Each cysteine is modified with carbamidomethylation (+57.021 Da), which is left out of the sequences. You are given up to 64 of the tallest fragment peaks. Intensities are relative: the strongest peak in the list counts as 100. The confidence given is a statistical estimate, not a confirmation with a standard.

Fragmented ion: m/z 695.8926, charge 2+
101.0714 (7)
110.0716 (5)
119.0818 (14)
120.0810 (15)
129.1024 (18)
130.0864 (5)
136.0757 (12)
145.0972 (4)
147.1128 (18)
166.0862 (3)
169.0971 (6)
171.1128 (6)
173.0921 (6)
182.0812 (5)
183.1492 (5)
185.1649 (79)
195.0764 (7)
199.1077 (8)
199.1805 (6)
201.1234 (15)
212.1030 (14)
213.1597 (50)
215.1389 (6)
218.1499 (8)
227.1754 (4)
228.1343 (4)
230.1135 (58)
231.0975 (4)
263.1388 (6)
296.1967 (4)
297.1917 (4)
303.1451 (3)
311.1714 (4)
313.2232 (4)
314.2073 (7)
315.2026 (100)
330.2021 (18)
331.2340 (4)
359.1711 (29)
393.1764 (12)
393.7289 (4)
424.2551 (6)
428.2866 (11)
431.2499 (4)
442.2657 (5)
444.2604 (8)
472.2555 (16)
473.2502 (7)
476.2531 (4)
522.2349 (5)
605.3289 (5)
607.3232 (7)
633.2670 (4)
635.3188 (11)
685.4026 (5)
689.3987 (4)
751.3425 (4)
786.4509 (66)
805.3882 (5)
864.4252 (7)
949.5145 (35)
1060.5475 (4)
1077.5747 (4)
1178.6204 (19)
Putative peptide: LVTQYPNFIPAK (prob. 99%)
Modified residues: none
Calculated monoisotopic mass: 1389.7656 Da
Error: +3.6 ppm
Share of listed intensity explained: 77%
Cleavages seen: 9 of 11
Stretches of unproven order: L1-V2, N7-F8
Matched peaks:
mz,ion
147.1128,y1
218.1499,y2
315.2026,y3
428.2866,y4
689.3987,y6
786.4509,y7
393.7289,y7++
949.5145,y8
1077.5747,y9
1178.6204,y10
213.1597,b2
314.2073,b3
442.2657,b4
605.3289,b5
129.1024,y1-H2O
130.0864,y1-NH3
201.1234,y2-NH3
297.1917,y3-H2O
1060.5475,y9-NH3
296.1967,b3-H2O
424.2551,b4-H2O
185.1649,a2
169.0971,int PA
212.1030,int PN
230.1135,int TQ
359.1711,int PNF
393.1764,int TQY
472.2555,int PNFI
522.2349,int YPNF
101.0714,immonium Q
120.0810,immonium F
136.0757,immonium Y

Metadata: The biological material was derived from Legionella pneumophila. Proteins were cut into peptides with trypsin. Spectra from Q Exactive, fragmentation method HCD.